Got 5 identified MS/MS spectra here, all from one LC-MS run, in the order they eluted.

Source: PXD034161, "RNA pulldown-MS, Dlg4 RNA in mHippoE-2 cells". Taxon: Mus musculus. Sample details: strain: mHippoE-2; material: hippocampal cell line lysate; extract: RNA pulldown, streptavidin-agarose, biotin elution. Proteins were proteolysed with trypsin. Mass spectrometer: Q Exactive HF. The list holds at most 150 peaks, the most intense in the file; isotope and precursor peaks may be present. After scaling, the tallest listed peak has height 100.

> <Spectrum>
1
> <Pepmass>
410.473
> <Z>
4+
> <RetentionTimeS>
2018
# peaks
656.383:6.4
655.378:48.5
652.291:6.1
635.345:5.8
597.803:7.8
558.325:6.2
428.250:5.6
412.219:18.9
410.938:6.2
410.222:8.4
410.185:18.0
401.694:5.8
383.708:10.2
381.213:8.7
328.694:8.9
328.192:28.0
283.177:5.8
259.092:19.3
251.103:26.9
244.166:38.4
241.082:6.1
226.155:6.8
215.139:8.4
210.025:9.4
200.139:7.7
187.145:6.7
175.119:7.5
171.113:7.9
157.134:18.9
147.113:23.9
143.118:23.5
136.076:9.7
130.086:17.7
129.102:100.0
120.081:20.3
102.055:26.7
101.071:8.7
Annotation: 147.113 y1 +K, 244.166 y2 +P, 558.325 y5 +GKE, 655.378 y6 +P, 328.192 y6^2, 200.139 b2 +AK, 428.250 b4 +ID, 129.102 y1-18, 130.086 y1-17, 226.155 y2-18, 383.708 y7-18^2, 597.803 y11-17^2, 283.177 internal PGK, 412.219 internal EPGK, 101.071 imm(Q), 102.055 imm(E), 328.694 y6^2 M+1, 656.383 y6 M+1
Match: AKIDQGLEEPGKEPK
Conf.: 90%
Not ruled out: none found
Observed mass: 1637.863 Da; Order not fixed by the main ion series: A1-K2, I3-D4, Q5-E9, G11-E13

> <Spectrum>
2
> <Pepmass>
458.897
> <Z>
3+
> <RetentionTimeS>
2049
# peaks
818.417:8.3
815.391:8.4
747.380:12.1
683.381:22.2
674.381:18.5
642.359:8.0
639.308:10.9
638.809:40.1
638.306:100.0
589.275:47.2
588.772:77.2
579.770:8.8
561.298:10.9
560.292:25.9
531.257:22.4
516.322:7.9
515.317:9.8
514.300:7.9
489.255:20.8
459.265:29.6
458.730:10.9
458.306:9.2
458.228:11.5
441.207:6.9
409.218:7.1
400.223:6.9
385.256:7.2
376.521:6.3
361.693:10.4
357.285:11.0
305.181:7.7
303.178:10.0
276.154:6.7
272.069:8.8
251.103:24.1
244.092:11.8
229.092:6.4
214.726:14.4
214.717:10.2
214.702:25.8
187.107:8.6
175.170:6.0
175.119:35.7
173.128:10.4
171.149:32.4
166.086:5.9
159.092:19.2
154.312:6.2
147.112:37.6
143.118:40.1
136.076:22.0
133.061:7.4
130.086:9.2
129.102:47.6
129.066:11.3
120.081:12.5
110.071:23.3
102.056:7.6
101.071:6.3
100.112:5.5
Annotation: 175.119 y1 +R, 303.178 y2 +Q, 489.255 y3 +W, 560.292 y4 +A, 531.257 y8^2, 588.772 y9^2 +D, 638.306 y10^2 +V, 815.391 b7, 579.770 y9-18^2, 171.149 a2, 101.071 imm(Q), 102.056 imm(E), 159.092 imm(W), 561.298 y4 M+1, 589.275 y9^2 M+1, 638.809 y10^2 M+1, 639.308 y10^2 M+2
Match: VVDRDTEAWQR
Conf.: 99%
Not ruled out: none found
Observed mass: 1373.669 Da; Order not fixed by the main ion series: R4-E7

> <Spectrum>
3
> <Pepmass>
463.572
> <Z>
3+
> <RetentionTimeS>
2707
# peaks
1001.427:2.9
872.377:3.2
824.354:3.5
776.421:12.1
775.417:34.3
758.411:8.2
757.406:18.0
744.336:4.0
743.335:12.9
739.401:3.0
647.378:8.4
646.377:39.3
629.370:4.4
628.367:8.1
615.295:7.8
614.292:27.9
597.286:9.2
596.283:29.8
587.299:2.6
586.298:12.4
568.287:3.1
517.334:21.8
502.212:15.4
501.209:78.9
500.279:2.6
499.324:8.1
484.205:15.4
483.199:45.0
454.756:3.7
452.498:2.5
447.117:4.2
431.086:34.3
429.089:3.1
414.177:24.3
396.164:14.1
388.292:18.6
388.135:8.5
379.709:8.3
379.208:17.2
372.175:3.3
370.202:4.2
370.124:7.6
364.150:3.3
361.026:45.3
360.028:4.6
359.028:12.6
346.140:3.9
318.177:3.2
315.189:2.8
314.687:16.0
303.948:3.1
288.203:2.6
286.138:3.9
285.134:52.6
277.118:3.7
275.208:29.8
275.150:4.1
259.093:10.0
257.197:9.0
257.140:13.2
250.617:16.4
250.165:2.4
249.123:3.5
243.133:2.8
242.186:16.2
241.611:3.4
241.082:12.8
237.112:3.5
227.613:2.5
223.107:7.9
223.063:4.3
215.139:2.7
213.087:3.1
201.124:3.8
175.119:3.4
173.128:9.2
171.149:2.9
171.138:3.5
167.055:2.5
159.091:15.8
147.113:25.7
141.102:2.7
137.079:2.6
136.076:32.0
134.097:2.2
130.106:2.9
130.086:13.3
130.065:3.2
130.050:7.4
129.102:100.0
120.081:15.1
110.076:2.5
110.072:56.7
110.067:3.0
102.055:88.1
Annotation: 147.113 y1 +K, 275.208 y2 +K, 388.292 y3 +L, 517.334 y4 +E, 646.377 y5 +E, 775.417 y6 +E, 285.134 b2 +HF, 414.177 b3 +E, 501.209 b4 +S, 614.292 b5 +L, 743.335 b6 +E, 372.175 b6^2, 872.377 b7 +E, 1001.427 b8 +E, 129.102 y1-18, 130.086 y1-17, 257.197 y2-18, 499.324 y4-18, 250.165 y4-18^2, 628.367 y5-18, 314.687 y5-18^2, 757.406 y6-18, 379.208 y6-18^2, 396.164 b3-18, 483.199 b4-18, 596.283 b5-18, 257.140 a2, 586.298 a5, 173.128 internal SL-28, 201.124 internal SL, 215.139 internal LE-28, 241.082 internal EE-18, 242.186 internal LK, 243.133 internal LE, 249.123 internal FE-28, 259.093 internal EE, 277.118 internal FE, 346.140 internal FES-18, 364.150 internal FES, 370.124 internal EEE-18, 388.135 internal EEE, 102.055 imm(E), 110.072 imm(H), 120.081 imm(F), 286.138 b2 M+1, 315.189 y5-18^2 M+1, 379.709 y6-18^2 M+1, 484.205 b4-18 M+1, 502.212 b4 M+1, 587.299 a5 M+1, 597.286 b5-18 M+1, 615.295 b5 M+1, 629.370 y5-18 M+1, 647.378 y5 M+1, 744.336 b6 M+1, 758.411 y6-18 M+1, 776.421 y6 M+1
Match: HFESLEEELKK
Conf.: 99%
Not ruled out: none found
Observed mass: 1387.694 Da; Order not fixed by the main ion series: H1-F2

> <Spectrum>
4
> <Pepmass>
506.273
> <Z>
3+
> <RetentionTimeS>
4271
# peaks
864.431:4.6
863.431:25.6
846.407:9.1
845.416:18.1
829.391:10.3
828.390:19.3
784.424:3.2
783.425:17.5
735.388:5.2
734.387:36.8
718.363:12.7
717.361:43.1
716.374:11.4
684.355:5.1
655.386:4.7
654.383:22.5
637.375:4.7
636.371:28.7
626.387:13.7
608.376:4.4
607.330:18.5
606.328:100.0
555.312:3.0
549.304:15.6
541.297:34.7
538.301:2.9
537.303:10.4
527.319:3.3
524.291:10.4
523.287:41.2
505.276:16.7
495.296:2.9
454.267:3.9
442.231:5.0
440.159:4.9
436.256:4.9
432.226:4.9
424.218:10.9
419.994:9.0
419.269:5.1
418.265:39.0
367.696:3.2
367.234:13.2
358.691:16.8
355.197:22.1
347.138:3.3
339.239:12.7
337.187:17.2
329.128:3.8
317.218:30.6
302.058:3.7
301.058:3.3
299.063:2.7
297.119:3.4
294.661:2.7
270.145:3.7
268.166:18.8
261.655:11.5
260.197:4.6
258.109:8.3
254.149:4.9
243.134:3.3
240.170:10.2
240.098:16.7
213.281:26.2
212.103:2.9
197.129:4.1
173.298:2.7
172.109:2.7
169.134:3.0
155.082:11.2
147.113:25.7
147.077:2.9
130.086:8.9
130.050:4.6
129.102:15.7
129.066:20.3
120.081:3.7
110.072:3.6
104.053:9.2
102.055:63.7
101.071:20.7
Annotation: 147.113 y1 +K, 260.197 y2 +L, 317.218 y3 +G, 418.265 y4 +T, 549.304 y5 +M, 606.328 y6 +G, 734.387 y7 +Q, 367.696 y7^2, 863.431 y8 +E, 197.129 b2 +VP, 254.149 b3 +G, 367.234 b4 +I, 454.267 b5 +S, 541.297 b6 +S, 654.383 b7 +I, 783.425 b8 +E, 129.102 y1-18, 130.086 y1-17, 294.661 y6-18^2, 716.374 y7-18, 717.361 y7-17, 358.691 y7-18^2, 845.416 y8-18, 846.407 y8-17, 436.256 b5-18, 523.287 b6-18, 636.371 b7-18, 169.134 a2, 339.239 a4, 626.387 a7, 155.082 internal PG, 240.098 internal EQ-18, 243.134 internal IE, 258.109 internal EQ, 268.166 internal PGI, 347.138 internal GMTG, 355.197 internal PGIS, 442.231 internal PGISS, 555.312 internal PGISSI, 101.071 imm(Q), 102.055 imm(E), 104.053 imm(M), 419.269 y4 M+1, 524.291 b6-18 M+1, 607.330 y6 M+1, 637.375 b7-18 M+1, 655.386 b7 M+1, 718.363 y7-17 M+1, 735.388 y7 M+1, 784.424 b8 M+1, 864.431 y8 M+1
Match: VPGISSIEQGMTGLK
Conf.: 98%
Not ruled out: none found
Observed mass: 1515.797 Da; Order not fixed by the main ion series: V1-P2

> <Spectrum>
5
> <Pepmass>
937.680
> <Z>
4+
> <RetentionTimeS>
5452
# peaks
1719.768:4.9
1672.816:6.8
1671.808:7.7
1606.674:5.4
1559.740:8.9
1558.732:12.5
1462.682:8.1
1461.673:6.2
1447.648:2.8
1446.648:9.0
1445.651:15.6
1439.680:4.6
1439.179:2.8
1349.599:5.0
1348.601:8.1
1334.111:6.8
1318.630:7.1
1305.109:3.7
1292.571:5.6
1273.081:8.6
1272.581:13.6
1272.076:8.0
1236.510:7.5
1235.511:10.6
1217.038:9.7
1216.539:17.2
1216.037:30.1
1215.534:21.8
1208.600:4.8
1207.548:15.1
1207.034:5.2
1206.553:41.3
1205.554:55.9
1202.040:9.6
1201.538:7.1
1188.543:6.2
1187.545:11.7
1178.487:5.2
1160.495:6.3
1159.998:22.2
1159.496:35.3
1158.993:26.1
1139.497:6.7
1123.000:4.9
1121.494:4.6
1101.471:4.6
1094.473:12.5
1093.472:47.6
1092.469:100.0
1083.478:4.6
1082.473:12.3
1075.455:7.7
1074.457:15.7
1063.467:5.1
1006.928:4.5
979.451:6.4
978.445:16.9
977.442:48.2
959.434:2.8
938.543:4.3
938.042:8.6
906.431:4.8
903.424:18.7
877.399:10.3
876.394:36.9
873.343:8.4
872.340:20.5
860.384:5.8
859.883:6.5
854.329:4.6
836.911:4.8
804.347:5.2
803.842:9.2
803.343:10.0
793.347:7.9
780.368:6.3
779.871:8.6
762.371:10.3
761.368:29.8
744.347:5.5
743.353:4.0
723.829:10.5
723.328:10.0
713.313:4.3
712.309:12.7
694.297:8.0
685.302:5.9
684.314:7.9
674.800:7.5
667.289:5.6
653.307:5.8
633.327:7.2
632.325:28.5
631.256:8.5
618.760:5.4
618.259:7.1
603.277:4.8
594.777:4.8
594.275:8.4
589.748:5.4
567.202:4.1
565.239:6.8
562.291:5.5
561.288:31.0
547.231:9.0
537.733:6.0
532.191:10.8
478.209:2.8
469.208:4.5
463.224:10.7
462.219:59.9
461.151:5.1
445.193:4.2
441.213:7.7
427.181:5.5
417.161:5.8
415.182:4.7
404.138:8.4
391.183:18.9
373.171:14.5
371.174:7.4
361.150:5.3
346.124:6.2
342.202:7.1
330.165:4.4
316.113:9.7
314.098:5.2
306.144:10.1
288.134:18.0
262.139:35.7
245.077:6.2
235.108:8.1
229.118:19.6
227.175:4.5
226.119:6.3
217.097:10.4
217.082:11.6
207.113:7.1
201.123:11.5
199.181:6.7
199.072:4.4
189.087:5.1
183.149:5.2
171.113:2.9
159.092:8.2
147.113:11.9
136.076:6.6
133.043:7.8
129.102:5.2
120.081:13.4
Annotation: 147.113 y1 +K, 262.139 y2 +D, 391.183 y3 +E, 462.219 y4 +A, 561.288 y5 +V, 632.325 y6 +A, 761.368 y7 +E, 876.394 y8 +D, 977.442 y9 +T, 1092.469 y10 +D, 1205.554 y11 +I, 603.277 y11^2, 1318.630 y12 +I, 1305.109 y23^2, 235.108 b2 +FS, 306.144 b3 +A, 469.208 b4 +Y, 712.309 b6 +GW, 872.340 b7 +C(cam), 1082.473 b9 +PL, 1139.497 b10 +G, 1101.471 b19^2, 1158.993 b20^2 +D, 1215.534 b21^2 +L, 1272.076 b22^2 +I, 129.102 y1-18, 373.171 y3-18, 445.193 y4-17, 743.353 y7-18, 744.347 y7-17, 959.434 y9-18, 1074.457 y10-18, 537.733 y10-18^2, 1187.545 y11-18, 594.275 y11-18^2, 217.097 b2-18, 288.134 b3-18, 694.297 b6-18, 854.329 b7-18, 1121.494 b10-18, 207.113 a2, 441.213 a4, 684.314 a6, 171.113 internal LG, 189.087 internal DT-28, 199.072 internal DT-18, 199.181 internal LI-28, 201.123 internal DI-28, 217.082 internal DT, 226.119 internal PQ, 227.175 internal LI, 229.118 internal DI, 245.077 internal DE, 316.113 internal DEA, 330.165 internal IDT, 342.202 internal IDL, 346.124 internal TDE, 371.174 internal C(cam)PL, 404.138 internal GWC(cam), 415.182 internal DEAV, 417.161 internal TDEA, 461.151 internal DTDE, 478.209 internal AYGW, 565.239 internal PQSHD, 567.202 internal YGWC(cam), 653.307 internal PLGPQC(cam), 120.081 imm(F), 133.043 imm(C(cam)), 136.076 imm(Y), 159.092 imm(W), 463.224 y4 M+1, 562.291 y5 M+1, 594.777 y11-18^2 M+1, 633.327 y6 M+1, 713.313 b6 M+1, 762.371 y7 M+1, 873.343 b7 M+1, 877.399 y8 M+1, 978.445 y9 M+1, 979.451 y9 M+2, 1075.455 y10-18 M+1, 1083.478 b9 M+1, 1093.472 y10 M+1, 1094.473 y10 M+2, 1159.496 b20^2 M+1, 1159.998 b20^2 M+2, 1160.495 b20^2 M+3, 1188.543 y11-18 M+1, 1206.553 y11 M+1, 1207.548 y11 M+2, 1216.037 b21^2 M+1, 1216.539 b21^2 M+2, 1217.038 b21^2 M+3, 1272.581 b22^2 M+1, 1273.081 b22^2 M+2
Match: FSAYGWC(cam)PLGPQC(cam)PQSHDIDLIIDTDEAVAEDK
Conf.: 99%
Not ruled out: none found
Observed mass: 3746.691 Da; Order not fixed by the main ion series: F1-S2, G5-W6, P8-L9, P11-I19